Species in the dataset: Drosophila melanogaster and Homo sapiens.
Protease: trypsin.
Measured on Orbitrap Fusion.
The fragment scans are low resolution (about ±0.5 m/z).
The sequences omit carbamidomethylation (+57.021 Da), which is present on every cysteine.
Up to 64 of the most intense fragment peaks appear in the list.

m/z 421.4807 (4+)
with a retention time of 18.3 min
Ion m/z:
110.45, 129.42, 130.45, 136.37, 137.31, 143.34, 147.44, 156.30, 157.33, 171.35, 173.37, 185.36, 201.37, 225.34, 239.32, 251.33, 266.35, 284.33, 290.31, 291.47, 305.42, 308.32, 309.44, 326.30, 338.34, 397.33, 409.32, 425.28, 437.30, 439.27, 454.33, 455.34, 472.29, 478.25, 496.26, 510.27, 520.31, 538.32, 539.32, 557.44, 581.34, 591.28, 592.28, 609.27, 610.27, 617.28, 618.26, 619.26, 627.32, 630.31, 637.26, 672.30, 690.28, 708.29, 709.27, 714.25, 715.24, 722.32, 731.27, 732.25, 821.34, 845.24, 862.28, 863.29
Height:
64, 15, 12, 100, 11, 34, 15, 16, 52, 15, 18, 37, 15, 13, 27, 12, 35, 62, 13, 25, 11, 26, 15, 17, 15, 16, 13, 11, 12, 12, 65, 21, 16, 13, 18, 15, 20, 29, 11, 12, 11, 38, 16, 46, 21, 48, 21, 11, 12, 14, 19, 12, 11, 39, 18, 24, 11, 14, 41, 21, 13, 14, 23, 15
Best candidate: LAVTHSLVMNYGLHK
Conf.: 99%
Precursor mass error: -2.2 ppm | Explained intensity: 47% | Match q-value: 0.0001 | Protein: Histone deacetylase (HDAC3, Q9VNC2) | Species: Drosophila melanogaster | Observed mass: 1681.894 Da | Residues the ladder does not order: L1-A2, V3-S6, L13-K15
Peaks accounted for: immonium Y 136.37 | a2 157.33 | b2 185.36 | y2 or b3 284.33 | b6^2 305.42 | y3 397.33 | y4-NH3 437.30 | y4 454.33 | y4 isotope 455.34 | y10^2 or a6 581.34 | b6-H2O 591.28 | b6-H2O isotope 592.28 | b6 609.27 | b6 isotope 610.27 | y5 617.28 | y5 isotope 618.26 | b7 722.32 | y6 731.27 | y6 isotope 732.25 | b8 821.34 | y7 862.28 | y7 isotope 863.29